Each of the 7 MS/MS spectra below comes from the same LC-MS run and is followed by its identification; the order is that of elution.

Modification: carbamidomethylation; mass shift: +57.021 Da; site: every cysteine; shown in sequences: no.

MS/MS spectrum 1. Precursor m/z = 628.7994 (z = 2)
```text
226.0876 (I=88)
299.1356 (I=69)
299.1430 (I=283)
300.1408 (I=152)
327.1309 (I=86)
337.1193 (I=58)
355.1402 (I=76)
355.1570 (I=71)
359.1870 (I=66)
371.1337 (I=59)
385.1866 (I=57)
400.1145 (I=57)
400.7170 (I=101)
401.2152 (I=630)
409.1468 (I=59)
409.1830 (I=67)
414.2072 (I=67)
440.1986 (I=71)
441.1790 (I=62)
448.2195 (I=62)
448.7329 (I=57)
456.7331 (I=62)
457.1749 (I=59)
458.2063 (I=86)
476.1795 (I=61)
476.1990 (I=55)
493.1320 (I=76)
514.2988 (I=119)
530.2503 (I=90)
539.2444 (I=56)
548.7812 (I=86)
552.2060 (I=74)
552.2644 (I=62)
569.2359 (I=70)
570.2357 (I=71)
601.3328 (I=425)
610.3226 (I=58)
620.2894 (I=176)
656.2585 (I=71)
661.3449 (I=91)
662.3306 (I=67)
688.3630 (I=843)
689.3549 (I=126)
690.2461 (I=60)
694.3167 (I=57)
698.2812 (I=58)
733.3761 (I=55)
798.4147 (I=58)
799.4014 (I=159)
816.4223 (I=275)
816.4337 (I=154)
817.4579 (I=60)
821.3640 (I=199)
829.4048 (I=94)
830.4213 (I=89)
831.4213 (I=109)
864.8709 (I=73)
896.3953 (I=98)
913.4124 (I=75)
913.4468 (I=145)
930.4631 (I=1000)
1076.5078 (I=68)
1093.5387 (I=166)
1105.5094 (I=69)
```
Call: YYNQSSIPER
Reliability: firm
Next best: none found
Chemical formula: C55H81N15O19 | Precursor error: +0.7 ppm | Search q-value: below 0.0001 | Protein's organism: Chryseobacterium nematophagum | Order not shown by the fragments: P8-R10
Fragment assignments:
```text
226.0876 (I=88) = n/a
299.1356 (I=69) = a2
299.1430 (I=283) = n/a
300.1408 (I=152) = n/a
327.1309 (I=86) = b2
337.1193 (I=58) = n/a
355.1402 (I=76) = n/a
355.1570 (I=71) = n/a
359.1870 (I=66) = n/a
371.1337 (I=59) = n/a
385.1866 (I=57) = n/a
400.1145 (I=57) = n/a
400.7170 (I=101) = n/a
401.2152 (I=630) = y3
409.1468 (I=59) = n/a
409.1830 (I=67) = n/a
414.2072 (I=67) = n/a
440.1986 (I=71) = n/a
441.1790 (I=62) = b3
448.2195 (I=62) = n/a
448.7329 (I=57) = n/a
456.7331 (I=62) = y8-H2O++
457.1749 (I=59) = n/a
458.2063 (I=86) = n/a
476.1795 (I=61) = n/a
476.1990 (I=55) = n/a
493.1320 (I=76) = n/a
514.2988 (I=119) = y4
530.2503 (I=90) = n/a
539.2444 (I=56) = n/a
548.7812 (I=86) = n/a
552.2060 (I=74) = b4-NH3
552.2644 (I=62) = n/a
569.2359 (I=70) = b4
570.2357 (I=71) = n/a
601.3328 (I=425) = y5
610.3226 (I=58) = n/a
620.2894 (I=176) = precursor-NH3++
656.2585 (I=71) = n/a
661.3449 (I=91) = n/a
662.3306 (I=67) = n/a
688.3630 (I=843) = y6
689.3549 (I=126) = n/a
690.2461 (I=60) = n/a
694.3167 (I=57) = n/a
698.2812 (I=58) = n/a
733.3761 (I=55) = n/a
798.4147 (I=58) = y7-H2O
799.4014 (I=159) = y7-NH3
816.4223 (I=275) = y7
816.4337 (I=154) = n/a
817.4579 (I=60) = n/a
821.3640 (I=199) = n/a
829.4048 (I=94) = n/a
830.4213 (I=89) = n/a
831.4213 (I=109) = n/a
864.8709 (I=73) = n/a
896.3953 (I=98) = n/a
913.4124 (I=75) = n/a
913.4468 (I=145) = y8-NH3
930.4631 (I=1000) = y8
1076.5078 (I=68) = y9-NH3
1093.5387 (I=166) = y9
1105.5094 (I=69) = n/a
```

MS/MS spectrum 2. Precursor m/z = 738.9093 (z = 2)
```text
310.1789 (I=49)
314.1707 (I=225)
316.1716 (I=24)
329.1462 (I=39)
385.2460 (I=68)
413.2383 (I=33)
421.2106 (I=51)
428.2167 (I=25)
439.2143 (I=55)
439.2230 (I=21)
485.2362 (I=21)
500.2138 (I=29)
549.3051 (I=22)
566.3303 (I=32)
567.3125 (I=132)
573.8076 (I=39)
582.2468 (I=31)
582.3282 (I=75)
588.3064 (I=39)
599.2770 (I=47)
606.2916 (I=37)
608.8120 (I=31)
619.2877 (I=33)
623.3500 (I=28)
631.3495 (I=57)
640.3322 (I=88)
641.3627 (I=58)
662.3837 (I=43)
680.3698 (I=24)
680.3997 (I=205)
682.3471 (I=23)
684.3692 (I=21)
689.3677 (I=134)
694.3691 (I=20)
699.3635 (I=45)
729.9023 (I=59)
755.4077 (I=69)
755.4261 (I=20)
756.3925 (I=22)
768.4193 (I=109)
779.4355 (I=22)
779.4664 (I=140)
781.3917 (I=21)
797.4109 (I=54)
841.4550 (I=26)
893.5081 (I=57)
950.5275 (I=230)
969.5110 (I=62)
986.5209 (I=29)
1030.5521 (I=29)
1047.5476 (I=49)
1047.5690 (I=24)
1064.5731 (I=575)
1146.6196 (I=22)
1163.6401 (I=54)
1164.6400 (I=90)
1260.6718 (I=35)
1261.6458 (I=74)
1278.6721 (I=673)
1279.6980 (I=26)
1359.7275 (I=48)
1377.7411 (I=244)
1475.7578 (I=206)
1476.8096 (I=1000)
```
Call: VVDVNGNVLKEYK
Reliability: firm
Next best: none found
Chemical formula: C66H109N17O21 | Precursor error: +3.8 ppm | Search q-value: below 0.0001 | Order not shown by the fragments: Y12-K13
Fragment assignments:
```text
310.1789 (I=49) = y2
314.1707 (I=225) = b3
316.1716 (I=24) = n/a
329.1462 (I=39) = internal DVN
385.2460 (I=68) = a4
413.2383 (I=33) = b4
421.2106 (I=51) = y3-H2O
428.2167 (I=25) = internal VDVN
439.2143 (I=55) = n/a
439.2230 (I=21) = y3
485.2362 (I=21) = n/a
500.2138 (I=29) = n/a
549.3051 (I=22) = y4-H2O
566.3303 (I=32) = n/a
567.3125 (I=132) = y4
573.8076 (I=39) = y10-NH3++
582.2468 (I=31) = n/a
582.3282 (I=75) = y10++
588.3064 (I=39) = n/a
599.2770 (I=47) = n/a
606.2916 (I=37) = n/a
608.8120 (I=31) = n/a
619.2877 (I=33) = n/a
623.3500 (I=28) = n/a
631.3495 (I=57) = n/a
640.3322 (I=88) = n/a
641.3627 (I=58) = n/a
662.3837 (I=43) = y5-H2O
680.3698 (I=24) = y12-H2O++
680.3997 (I=205) = y5
682.3471 (I=23) = n/a
684.3692 (I=21) = n/a
689.3677 (I=134) = y12++
694.3691 (I=20) = n/a
699.3635 (I=45) = n/a
729.9023 (I=59) = precursor-H2O++
755.4077 (I=69) = n/a
755.4261 (I=20) = n/a
756.3925 (I=22) = n/a
768.4193 (I=109) = n/a
779.4355 (I=22) = n/a
779.4664 (I=140) = y6
781.3917 (I=21) = n/a
797.4109 (I=54) = b8
841.4550 (I=26) = n/a
893.5081 (I=57) = y7
950.5275 (I=230) = y8
969.5110 (I=62) = n/a
986.5209 (I=29) = n/a
1030.5521 (I=29) = n/a
1047.5476 (I=49) = y9-NH3
1047.5690 (I=24) = n/a
1064.5731 (I=575) = y9
1146.6196 (I=22) = y10-NH3
1163.6401 (I=54) = y10
1164.6400 (I=90) = n/a
1260.6718 (I=35) = y11-H2O
1261.6458 (I=74) = y11-NH3
1278.6721 (I=673) = y11
1279.6980 (I=26) = n/a
1359.7275 (I=48) = y12-H2O
1377.7411 (I=244) = y12
1475.7578 (I=206) = n/a
1476.8096 (I=1000) = precursor
```

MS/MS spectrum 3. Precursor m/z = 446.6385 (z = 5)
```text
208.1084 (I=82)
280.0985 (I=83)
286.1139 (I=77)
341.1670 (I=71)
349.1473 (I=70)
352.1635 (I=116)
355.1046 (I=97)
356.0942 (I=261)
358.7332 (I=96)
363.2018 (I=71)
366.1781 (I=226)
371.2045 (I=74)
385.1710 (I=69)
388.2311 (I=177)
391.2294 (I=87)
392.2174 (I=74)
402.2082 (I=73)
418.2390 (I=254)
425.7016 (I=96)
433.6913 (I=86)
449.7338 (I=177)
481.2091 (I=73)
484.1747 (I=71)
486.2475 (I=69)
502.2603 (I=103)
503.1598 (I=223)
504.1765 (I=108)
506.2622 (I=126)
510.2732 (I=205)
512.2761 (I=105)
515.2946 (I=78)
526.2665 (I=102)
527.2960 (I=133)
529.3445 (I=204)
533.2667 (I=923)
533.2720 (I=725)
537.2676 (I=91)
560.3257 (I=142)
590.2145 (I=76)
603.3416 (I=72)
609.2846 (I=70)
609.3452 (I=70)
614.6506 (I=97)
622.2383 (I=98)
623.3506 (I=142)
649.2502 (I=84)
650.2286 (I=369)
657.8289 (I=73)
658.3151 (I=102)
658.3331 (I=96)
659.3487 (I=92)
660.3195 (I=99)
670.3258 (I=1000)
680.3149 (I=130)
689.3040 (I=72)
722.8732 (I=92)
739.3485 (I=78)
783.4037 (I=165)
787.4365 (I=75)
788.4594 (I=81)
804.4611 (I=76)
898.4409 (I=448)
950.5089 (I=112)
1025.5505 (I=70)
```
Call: FKLGNNLKSESIDIHDVSGR
Reliability: good
Next best: none found
Chemical formula: C96H157N29O32 | Precursor error: +0.5 ppm | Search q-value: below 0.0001 | Protein's organism: Chryseobacterium nematophagum | Order not shown by the fragments: F1-N5, N6-L7, S9-S11, V17-R20
Fragment assignments:
```text
208.1084 (I=82) = n/a
280.0985 (I=83) = n/a
286.1139 (I=77) = internal GNN
341.1670 (I=71) = n/a
349.1473 (I=70) = n/a
352.1635 (I=116) = internal HDV
355.1046 (I=97) = n/a
356.0942 (I=261) = n/a
358.7332 (I=96) = n/a
363.2018 (I=71) = n/a
366.1781 (I=226) = internal DIH
371.2045 (I=74) = n/a
385.1710 (I=69) = n/a
388.2311 (I=177) = n/a
391.2294 (I=87) = n/a
392.2174 (I=74) = n/a
402.2082 (I=73) = n/a
418.2390 (I=254) = y4
425.7016 (I=96) = n/a
433.6913 (I=86) = n/a
449.7338 (I=177) = n/a
481.2091 (I=73) = n/a
484.1747 (I=71) = n/a
486.2475 (I=69) = n/a
502.2603 (I=103) = n/a
503.1598 (I=223) = n/a
504.1765 (I=108) = n/a
506.2622 (I=126) = y9++
510.2732 (I=205) = n/a
512.2761 (I=105) = n/a
515.2946 (I=78) = n/a
526.2665 (I=102) = n/a
527.2960 (I=133) = n/a
529.3445 (I=204) = n/a
533.2667 (I=923) = y5
533.2720 (I=725) = n/a
537.2676 (I=91) = n/a
560.3257 (I=142) = b5
590.2145 (I=76) = n/a
603.3416 (I=72) = n/a
609.2846 (I=70) = n/a
609.3452 (I=70) = n/a
614.6506 (I=97) = n/a
622.2383 (I=98) = n/a
623.3506 (I=142) = n/a
649.2502 (I=84) = n/a
650.2286 (I=369) = n/a
657.8289 (I=73) = y12++
658.3151 (I=102) = n/a
658.3331 (I=96) = y12++ isotope
659.3487 (I=92) = n/a
660.3195 (I=99) = n/a
670.3258 (I=1000) = y6
680.3149 (I=130) = n/a
689.3040 (I=72) = n/a
722.8732 (I=92) = n/a
739.3485 (I=78) = n/a
783.4037 (I=165) = y7
787.4365 (I=75) = b7
788.4594 (I=81) = n/a
804.4611 (I=76) = n/a
898.4409 (I=448) = y8
950.5089 (I=112) = n/a
1025.5505 (I=70) = n/a
```

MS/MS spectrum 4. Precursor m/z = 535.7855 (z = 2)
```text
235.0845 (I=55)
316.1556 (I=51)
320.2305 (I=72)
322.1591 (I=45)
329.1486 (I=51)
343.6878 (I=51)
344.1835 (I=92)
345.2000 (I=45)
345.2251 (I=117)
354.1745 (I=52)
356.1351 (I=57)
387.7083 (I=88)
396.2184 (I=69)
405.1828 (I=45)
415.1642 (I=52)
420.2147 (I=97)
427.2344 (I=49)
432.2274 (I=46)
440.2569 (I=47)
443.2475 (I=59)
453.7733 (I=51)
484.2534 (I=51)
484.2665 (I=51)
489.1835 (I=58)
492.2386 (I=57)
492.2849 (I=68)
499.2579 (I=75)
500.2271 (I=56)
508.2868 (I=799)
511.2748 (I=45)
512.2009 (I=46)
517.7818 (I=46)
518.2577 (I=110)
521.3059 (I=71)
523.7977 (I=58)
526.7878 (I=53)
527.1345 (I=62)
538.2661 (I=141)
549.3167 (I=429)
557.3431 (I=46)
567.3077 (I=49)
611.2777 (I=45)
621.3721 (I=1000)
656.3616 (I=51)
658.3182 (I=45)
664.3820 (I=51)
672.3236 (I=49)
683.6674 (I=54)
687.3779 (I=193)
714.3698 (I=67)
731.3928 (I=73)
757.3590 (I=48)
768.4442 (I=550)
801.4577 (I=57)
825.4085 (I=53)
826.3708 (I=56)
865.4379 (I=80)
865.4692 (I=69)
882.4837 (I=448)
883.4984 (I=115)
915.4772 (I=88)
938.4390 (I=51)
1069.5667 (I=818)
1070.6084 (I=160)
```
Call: STNFLYLGR
Reliability: firm
Next best: none found
Chemical formula: C49H75N13O14 | Precursor error: +0.7 ppm | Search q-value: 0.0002 | Protein's organism: Chryseobacterium nematophagum | Order not shown by the fragments: S1-T2, L7-R9
Fragment assignments:
```text
235.0845 (I=55) = n/a
316.1556 (I=51) = n/a
320.2305 (I=72) = n/a
322.1591 (I=45) = n/a
329.1486 (I=51) = n/a
343.6878 (I=51) = n/a
344.1835 (I=92) = n/a
345.2000 (I=45) = n/a
345.2251 (I=117) = y3
354.1745 (I=52) = n/a
356.1351 (I=57) = n/a
387.7083 (I=88) = n/a
396.2184 (I=69) = n/a
405.1828 (I=45) = n/a
415.1642 (I=52) = n/a
420.2147 (I=97) = n/a
427.2344 (I=49) = n/a
432.2274 (I=46) = n/a
440.2569 (I=47) = n/a
443.2475 (I=59) = n/a
453.7733 (I=51) = n/a
484.2534 (I=51) = n/a
484.2665 (I=51) = n/a
489.1835 (I=58) = n/a
492.2386 (I=57) = n/a
492.2849 (I=68) = n/a
499.2579 (I=75) = n/a
500.2271 (I=56) = n/a
508.2868 (I=799) = y4
511.2748 (I=45) = n/a
512.2009 (I=46) = n/a
517.7818 (I=46) = n/a
518.2577 (I=110) = n/a
521.3059 (I=71) = n/a
523.7977 (I=58) = n/a
526.7878 (I=53) = n/a
527.1345 (I=62) = n/a
538.2661 (I=141) = internal NFLY
549.3167 (I=429) = n/a
557.3431 (I=46) = n/a
567.3077 (I=49) = n/a
611.2777 (I=45) = n/a
621.3721 (I=1000) = y5
656.3616 (I=51) = n/a
658.3182 (I=45) = n/a
664.3820 (I=51) = n/a
672.3236 (I=49) = n/a
683.6674 (I=54) = n/a
687.3779 (I=193) = n/a
714.3698 (I=67) = n/a
731.3928 (I=73) = n/a
757.3590 (I=48) = n/a
768.4442 (I=550) = y6
801.4577 (I=57) = n/a
825.4085 (I=53) = n/a
826.3708 (I=56) = n/a
865.4379 (I=80) = n/a
865.4692 (I=69) = n/a
882.4837 (I=448) = y7
883.4984 (I=115) = n/a
915.4772 (I=88) = n/a
938.4390 (I=51) = n/a
1069.5667 (I=818) = n/a
1070.6084 (I=160) = n/a
```

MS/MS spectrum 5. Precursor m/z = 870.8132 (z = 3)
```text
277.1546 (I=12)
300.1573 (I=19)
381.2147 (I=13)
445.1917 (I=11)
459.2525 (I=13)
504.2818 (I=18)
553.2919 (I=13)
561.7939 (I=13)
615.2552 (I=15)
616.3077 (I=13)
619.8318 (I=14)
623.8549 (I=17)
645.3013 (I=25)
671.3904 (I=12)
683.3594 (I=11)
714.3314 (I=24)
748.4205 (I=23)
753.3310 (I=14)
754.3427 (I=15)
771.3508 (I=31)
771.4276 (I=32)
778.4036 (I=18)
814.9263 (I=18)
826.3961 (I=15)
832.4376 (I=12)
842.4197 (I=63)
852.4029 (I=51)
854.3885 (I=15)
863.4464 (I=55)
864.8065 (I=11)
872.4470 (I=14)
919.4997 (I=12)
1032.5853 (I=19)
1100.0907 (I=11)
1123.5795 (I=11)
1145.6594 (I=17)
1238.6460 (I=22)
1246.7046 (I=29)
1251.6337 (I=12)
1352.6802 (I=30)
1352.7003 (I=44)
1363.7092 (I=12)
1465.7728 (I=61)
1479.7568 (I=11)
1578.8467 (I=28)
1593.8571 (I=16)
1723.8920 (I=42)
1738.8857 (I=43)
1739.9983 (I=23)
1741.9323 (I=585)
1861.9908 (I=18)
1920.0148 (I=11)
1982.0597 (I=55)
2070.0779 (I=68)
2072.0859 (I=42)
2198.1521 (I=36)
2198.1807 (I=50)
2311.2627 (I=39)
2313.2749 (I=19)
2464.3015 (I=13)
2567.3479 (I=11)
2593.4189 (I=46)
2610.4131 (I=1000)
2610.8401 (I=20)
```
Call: LGELKSGAYLLTLEMKDGTTQTIK
Reliability: firm
Next best: none found
Chemical formula: C115H196N28O38S | Precursor error: +7.3 ppm | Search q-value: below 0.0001 | Protein's organism: Chryseobacterium nematophagum | Order not shown by the fragments: L1-E3, S6-Y9, M15-K16, T19-I23
Fragment assignments:
```text
277.1546 (I=12) = n/a
300.1573 (I=19) = b3
381.2147 (I=13) = n/a
445.1917 (I=11) = n/a
459.2525 (I=13) = n/a
504.2818 (I=18) = n/a
553.2919 (I=13) = y10-NH3++
561.7939 (I=13) = y10++
615.2552 (I=15) = n/a
616.3077 (I=13) = n/a
619.8318 (I=14) = n/a
623.8549 (I=17) = b12++
645.3013 (I=25) = n/a
671.3904 (I=12) = b13-H2O++
683.3594 (I=11) = n/a
714.3314 (I=24) = n/a
748.4205 (I=23) = y7
753.3310 (I=14) = n/a
754.3427 (I=15) = n/a
771.3508 (I=31) = n/a
771.4276 (I=32) = n/a
778.4036 (I=18) = n/a
814.9263 (I=18) = n/a
826.3961 (I=15) = n/a
832.4376 (I=12) = n/a
842.4197 (I=63) = n/a
852.4029 (I=51) = n/a
854.3885 (I=15) = n/a
863.4464 (I=55) = y8
864.8065 (I=11) = precursor-H2O+++
872.4470 (I=14) = n/a
919.4997 (I=12) = b9
1032.5853 (I=19) = b10
1100.0907 (I=11) = n/a
1123.5795 (I=11) = n/a
1145.6594 (I=17) = b11
1238.6460 (I=22) = n/a
1246.7046 (I=29) = b12
1251.6337 (I=12) = y11
1352.6802 (I=30) = n/a
1352.7003 (I=44) = n/a
1363.7092 (I=12) = n/a
1465.7728 (I=61) = y13
1479.7568 (I=11) = n/a
1578.8467 (I=28) = y14
1593.8571 (I=16) = n/a
1723.8920 (I=42) = n/a
1738.8857 (I=43) = n/a
1739.9983 (I=23) = n/a
1741.9323 (I=585) = n/a
1861.9908 (I=18) = n/a
1920.0148 (I=11) = b18
1982.0597 (I=55) = n/a
2070.0779 (I=68) = y19
2072.0859 (I=42) = n/a
2198.1521 (I=36) = n/a
2198.1807 (I=50) = y20
2311.2627 (I=39) = y21
2313.2749 (I=19) = n/a
2464.3015 (I=13) = b23
2567.3479 (I=11) = n/a
2593.4189 (I=46) = n/a
2610.4131 (I=1000) = precursor
2610.8401 (I=20) = n/a
```

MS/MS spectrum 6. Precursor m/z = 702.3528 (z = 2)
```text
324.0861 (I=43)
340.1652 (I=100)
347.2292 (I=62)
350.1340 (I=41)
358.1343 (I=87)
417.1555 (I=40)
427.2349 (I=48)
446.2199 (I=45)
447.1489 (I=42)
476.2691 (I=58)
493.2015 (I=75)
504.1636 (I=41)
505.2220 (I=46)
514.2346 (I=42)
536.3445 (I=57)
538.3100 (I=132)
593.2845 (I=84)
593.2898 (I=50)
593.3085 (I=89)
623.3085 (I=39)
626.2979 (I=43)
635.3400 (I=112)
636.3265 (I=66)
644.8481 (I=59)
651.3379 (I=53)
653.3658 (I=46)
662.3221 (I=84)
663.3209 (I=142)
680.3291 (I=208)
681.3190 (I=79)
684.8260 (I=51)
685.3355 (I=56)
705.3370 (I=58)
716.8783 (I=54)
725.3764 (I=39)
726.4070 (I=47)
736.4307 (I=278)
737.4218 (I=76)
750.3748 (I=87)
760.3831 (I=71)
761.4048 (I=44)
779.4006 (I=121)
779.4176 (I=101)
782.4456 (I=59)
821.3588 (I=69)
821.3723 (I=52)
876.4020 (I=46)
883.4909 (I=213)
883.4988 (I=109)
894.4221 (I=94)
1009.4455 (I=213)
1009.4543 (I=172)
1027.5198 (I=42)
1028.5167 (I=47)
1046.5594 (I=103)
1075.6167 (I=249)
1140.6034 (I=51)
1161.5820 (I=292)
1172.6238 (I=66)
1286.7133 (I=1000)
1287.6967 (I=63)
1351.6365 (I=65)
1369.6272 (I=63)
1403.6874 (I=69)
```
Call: NQDYFFLETVK
Reliability: firm
Next best: none found
Chemical formula: C66H94N14O20 | Precursor error: +10.1 ppm | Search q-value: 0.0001 | Order not shown by the fragments: N1-Q2, F6-L7, T9-K11
Fragment assignments:
```text
324.0861 (I=43) = n/a
340.1652 (I=100) = n/a
347.2292 (I=62) = y3
350.1340 (I=41) = n/a
358.1343 (I=87) = b3
417.1555 (I=40) = n/a
427.2349 (I=48) = n/a
446.2199 (I=45) = n/a
447.1489 (I=42) = n/a
476.2691 (I=58) = y4
493.2015 (I=75) = n/a
504.1636 (I=41) = b4-NH3
505.2220 (I=46) = n/a
514.2346 (I=42) = n/a
536.3445 (I=57) = n/a
538.3100 (I=132) = n/a
593.2845 (I=84) = n/a
593.2898 (I=50) = n/a
593.3085 (I=89) = n/a
623.3085 (I=39) = n/a
626.2979 (I=43) = n/a
635.3400 (I=112) = n/a
636.3265 (I=66) = y10-H2O++
644.8481 (I=59) = n/a
651.3379 (I=53) = n/a
653.3658 (I=46) = n/a
662.3221 (I=84) = n/a
663.3209 (I=142) = n/a
680.3291 (I=208) = n/a
681.3190 (I=79) = n/a
684.8260 (I=51) = n/a
685.3355 (I=56) = n/a
705.3370 (I=58) = n/a
716.8783 (I=54) = n/a
725.3764 (I=39) = n/a
726.4070 (I=47) = n/a
736.4307 (I=278) = y6
737.4218 (I=76) = n/a
750.3748 (I=87) = n/a
760.3831 (I=71) = n/a
761.4048 (I=44) = n/a
779.4006 (I=121) = n/a
779.4176 (I=101) = n/a
782.4456 (I=59) = n/a
821.3588 (I=69) = n/a
821.3723 (I=52) = n/a
876.4020 (I=46) = n/a
883.4909 (I=213) = y7
883.4988 (I=109) = n/a
894.4221 (I=94) = n/a
1009.4455 (I=213) = n/a
1009.4543 (I=172) = n/a
1027.5198 (I=42) = n/a
1028.5167 (I=47) = n/a
1046.5594 (I=103) = y8
1075.6167 (I=249) = n/a
1140.6034 (I=51) = n/a
1161.5820 (I=292) = y9
1172.6238 (I=66) = n/a
1286.7133 (I=1000) = n/a
1287.6967 (I=63) = n/a
1351.6365 (I=65) = n/a
1369.6272 (I=63) = n/a
1403.6874 (I=69) = precursor
```

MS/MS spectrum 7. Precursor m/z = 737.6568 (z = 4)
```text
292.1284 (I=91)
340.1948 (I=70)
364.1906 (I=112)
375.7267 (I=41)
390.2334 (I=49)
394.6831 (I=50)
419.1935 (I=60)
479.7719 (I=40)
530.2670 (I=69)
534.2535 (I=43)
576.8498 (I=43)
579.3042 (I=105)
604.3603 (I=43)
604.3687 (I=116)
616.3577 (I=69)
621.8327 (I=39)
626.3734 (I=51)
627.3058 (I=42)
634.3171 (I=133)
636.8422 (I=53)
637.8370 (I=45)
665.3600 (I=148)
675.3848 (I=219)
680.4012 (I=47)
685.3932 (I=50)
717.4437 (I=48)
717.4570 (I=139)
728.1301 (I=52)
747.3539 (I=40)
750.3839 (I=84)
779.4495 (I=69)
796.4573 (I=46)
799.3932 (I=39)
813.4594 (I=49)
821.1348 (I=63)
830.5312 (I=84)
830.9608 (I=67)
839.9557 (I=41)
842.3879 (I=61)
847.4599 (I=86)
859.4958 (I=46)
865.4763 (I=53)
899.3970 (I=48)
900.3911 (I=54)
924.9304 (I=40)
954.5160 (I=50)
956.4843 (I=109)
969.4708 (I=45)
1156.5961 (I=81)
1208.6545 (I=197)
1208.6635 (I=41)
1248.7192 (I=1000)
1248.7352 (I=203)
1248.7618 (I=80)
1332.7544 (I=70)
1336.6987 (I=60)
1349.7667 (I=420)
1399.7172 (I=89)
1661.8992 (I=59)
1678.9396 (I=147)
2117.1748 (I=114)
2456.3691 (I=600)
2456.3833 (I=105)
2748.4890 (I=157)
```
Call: SIYQPNKPIDISELTPGTYILTIKDK
Reliability: good
Next best: none found
Chemical formula: C135H219N31O42 | Precursor error: +0.9 ppm | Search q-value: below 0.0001 | Protein's organism: Chryseobacterium nematophagum | Order not shown by the fragments: S1-Y3, P5-K7, P8-D10, E13-L14, P16-Y19, T22-I23, K24-K26
Fragment assignments:
```text
292.1284 (I=91) = internal YQ
340.1948 (I=70) = n/a
364.1906 (I=112) = b3
375.7267 (I=41) = n/a
390.2334 (I=49) = y3
394.6831 (I=50) = n/a
419.1935 (I=60) = internal PGTY
479.7719 (I=40) = n/a
530.2670 (I=69) = n/a
534.2535 (I=43) = n/a
576.8498 (I=43) = n/a
579.3042 (I=105) = n/a
604.3603 (I=43) = n/a
604.3687 (I=116) = y5
616.3577 (I=69) = y11-NH3++
621.8327 (I=39) = n/a
626.3734 (I=51) = n/a
627.3058 (I=42) = n/a
634.3171 (I=133) = n/a
636.8422 (I=53) = n/a
637.8370 (I=45) = n/a
665.3600 (I=148) = internal PNKPID
675.3848 (I=219) = y12++
680.4012 (I=47) = n/a
685.3932 (I=50) = n/a
717.4437 (I=48) = n/a
717.4570 (I=139) = y6
728.1301 (I=52) = n/a
747.3539 (I=40) = n/a
750.3839 (I=84) = n/a
779.4495 (I=69) = n/a
796.4573 (I=46) = y14++
799.3932 (I=39) = n/a
813.4594 (I=49) = n/a
821.1348 (I=63) = n/a
830.5312 (I=84) = y7
830.9608 (I=67) = y15-H2O++
839.9557 (I=41) = y15++
842.3879 (I=61) = n/a
847.4599 (I=86) = n/a
859.4958 (I=46) = n/a
865.4763 (I=53) = n/a
899.3970 (I=48) = n/a
900.3911 (I=54) = n/a
924.9304 (I=40) = n/a
954.5160 (I=50) = n/a
956.4843 (I=109) = n/a
969.4708 (I=45) = n/a
1156.5961 (I=81) = b10
1208.6545 (I=197) = n/a
1208.6635 (I=41) = n/a
1248.7192 (I=1000) = y11
1248.7352 (I=203) = n/a
1248.7618 (I=80) = n/a
1332.7544 (I=70) = y12-NH3
1336.6987 (I=60) = n/a
1349.7667 (I=420) = y12
1399.7172 (I=89) = n/a
1661.8992 (I=59) = y15-NH3
1678.9396 (I=147) = y15
2117.1748 (I=114) = y19
2456.3691 (I=600) = y22
2456.3833 (I=105) = n/a
2748.4890 (I=157) = n/a
```

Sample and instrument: Organism(s): Chryseobacterium nematophagum. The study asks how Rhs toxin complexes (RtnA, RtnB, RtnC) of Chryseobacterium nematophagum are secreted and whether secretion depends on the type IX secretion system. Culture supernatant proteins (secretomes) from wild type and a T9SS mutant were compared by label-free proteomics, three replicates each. Sample details: material: culture supernatant (secreted proteins); genotype: wild type; time: overnight culture; extract: TCA precipitation. The peptides come from proteins digested with trypsin. Measured on timsTOF HT.